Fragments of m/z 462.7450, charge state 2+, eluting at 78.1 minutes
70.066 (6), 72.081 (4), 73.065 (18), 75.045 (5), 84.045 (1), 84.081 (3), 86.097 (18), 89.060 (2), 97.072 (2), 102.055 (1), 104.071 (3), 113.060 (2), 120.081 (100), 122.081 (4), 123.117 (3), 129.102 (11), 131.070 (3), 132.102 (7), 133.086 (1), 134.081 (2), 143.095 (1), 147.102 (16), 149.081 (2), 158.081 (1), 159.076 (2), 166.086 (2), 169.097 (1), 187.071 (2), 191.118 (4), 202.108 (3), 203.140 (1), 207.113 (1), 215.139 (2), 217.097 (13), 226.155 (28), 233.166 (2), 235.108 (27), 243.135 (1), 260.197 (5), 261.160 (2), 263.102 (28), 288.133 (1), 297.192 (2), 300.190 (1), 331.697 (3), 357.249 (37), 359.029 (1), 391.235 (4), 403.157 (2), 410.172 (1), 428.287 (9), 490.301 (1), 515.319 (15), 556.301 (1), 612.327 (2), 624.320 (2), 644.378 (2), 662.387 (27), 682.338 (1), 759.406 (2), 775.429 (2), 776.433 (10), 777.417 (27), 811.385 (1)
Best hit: FDFSAPKI
Match confidence: confident, 99%
Next best: none close
Modified residues: none
Theoretical neutral mass: 923.4753 Da
Error: +0.2 ppm
Intensity explained: 70%
Cleavages seen: 7 of 7
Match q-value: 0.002
Neutral mass: 923.475 Da
Stretches of unproven order: none
Interpreted peaks:
immonium P	70.066
immonium K-17	84.081
immonium L/I	86.097
immonium F	120.081
y1	132.102
int SA	159.076
int AP	169.097
int PK	226.155
a2	235.108
y2	260.197
b2	263.102
int APK	297.192
y6^2+	331.697
y3	357.249
b3	410.172
y4	428.287
y5	515.319
y6-18	644.378
y6	662.387
y7-18	759.406
y7	777.417

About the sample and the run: The sample analysed here came from Homo sapiens. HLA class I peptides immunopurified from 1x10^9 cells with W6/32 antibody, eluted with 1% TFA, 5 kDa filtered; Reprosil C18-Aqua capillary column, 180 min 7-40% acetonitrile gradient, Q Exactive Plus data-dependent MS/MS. Sample conditions: strain: HMy2.C1R transfected with HLA-B*40:02; material: B lymphoblastoid cells; extract: HLA class I-bound peptides (W6/32 immunoaffinity, acid elution). No protease was used to prepare these peptides. For these spectra the fragmentation method was HCD.